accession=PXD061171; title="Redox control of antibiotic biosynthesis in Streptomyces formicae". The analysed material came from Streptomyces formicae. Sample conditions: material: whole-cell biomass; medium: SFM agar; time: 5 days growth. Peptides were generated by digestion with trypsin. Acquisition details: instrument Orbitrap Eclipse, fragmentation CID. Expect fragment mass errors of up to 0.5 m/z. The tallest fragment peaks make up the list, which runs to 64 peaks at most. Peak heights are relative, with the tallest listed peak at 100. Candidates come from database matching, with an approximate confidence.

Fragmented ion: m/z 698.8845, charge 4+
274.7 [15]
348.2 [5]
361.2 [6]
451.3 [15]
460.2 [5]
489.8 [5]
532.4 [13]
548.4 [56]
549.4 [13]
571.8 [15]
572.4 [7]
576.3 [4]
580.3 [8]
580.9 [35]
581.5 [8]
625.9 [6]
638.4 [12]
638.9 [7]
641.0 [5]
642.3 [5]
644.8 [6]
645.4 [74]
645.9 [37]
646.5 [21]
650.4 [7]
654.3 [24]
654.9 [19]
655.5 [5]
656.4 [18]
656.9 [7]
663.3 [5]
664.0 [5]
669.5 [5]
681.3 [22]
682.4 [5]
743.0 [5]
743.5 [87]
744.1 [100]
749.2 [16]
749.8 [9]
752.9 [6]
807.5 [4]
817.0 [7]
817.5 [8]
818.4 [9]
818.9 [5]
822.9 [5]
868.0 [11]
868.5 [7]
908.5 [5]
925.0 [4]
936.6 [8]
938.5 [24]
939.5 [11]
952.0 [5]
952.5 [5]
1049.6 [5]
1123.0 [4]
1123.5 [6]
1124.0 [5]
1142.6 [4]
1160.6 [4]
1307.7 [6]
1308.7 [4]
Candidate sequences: {"(tmtpro)-QVPSLDDTFPLPEAPWFPK(tmtpro)": "99%"}
PTMs: a TMTpro tag on the N-terminus and a TMTpro tag on K19
Formula: C121[13C]14H200N24[15N]4O35
Calculated mass: 2791.5082 Da
Explained intensity: 42%
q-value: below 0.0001
Source protein: DinB family protein (KY5_4438, A0A291QD66)
Protein positions: 115-133
Protein's organism: Streptomyces formicae
Neutral mass: 2791.509 Da
Stretches of unproven order: Q1-V2, P3-D6, D7-T8, P10-L11, P12-A14, P15-F17
Matched peaks:
274.7  y2^2
451.3  y1
489.8  y5^2
532.4  b2
548.4  y2
549.4  y2 iso1
580.9  b8^2
638.4  y8^2
645.4  b9-H2O^2
654.3  b9^2
743.5  y10^2
817.0  y11^2
925.0  y13^2
1142.6  b8-H2O
1307.7  b9
1308.7  b9 iso1